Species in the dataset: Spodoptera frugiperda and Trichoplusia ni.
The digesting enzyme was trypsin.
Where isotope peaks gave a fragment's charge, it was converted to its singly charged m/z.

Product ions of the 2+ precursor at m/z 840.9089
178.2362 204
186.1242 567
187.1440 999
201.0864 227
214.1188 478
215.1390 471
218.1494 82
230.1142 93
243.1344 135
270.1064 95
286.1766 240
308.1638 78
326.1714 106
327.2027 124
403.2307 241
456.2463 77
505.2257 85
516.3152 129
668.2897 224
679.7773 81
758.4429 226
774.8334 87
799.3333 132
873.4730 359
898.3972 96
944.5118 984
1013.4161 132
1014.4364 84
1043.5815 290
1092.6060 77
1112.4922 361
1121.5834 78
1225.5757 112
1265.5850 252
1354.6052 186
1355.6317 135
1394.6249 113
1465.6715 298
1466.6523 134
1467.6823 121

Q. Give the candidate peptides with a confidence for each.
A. {"NVIELVDVMYNDEK": "very high, 99%"}

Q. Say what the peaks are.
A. 186.1242 = a_2; 214.1188 = b_2; 327.2027 = b_3; 456.2463 = b_4; 505.2257 = y_4; 668.2897 = y_5; 799.3333 = y_6; 898.3972 = y_7; 1013.4161 = y_8; 1112.4922 = y_9; 1225.5757 = y_10

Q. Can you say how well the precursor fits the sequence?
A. m/z (calc) = 840.9111; error = -2.6 ppm.

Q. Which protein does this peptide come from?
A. non-specific serine/threonine protein kinase (LOC118282133, A0A2H1VHV5, Spodoptera frugiperda), residues 154 to 167 (not unique: other genes encoding it, 1).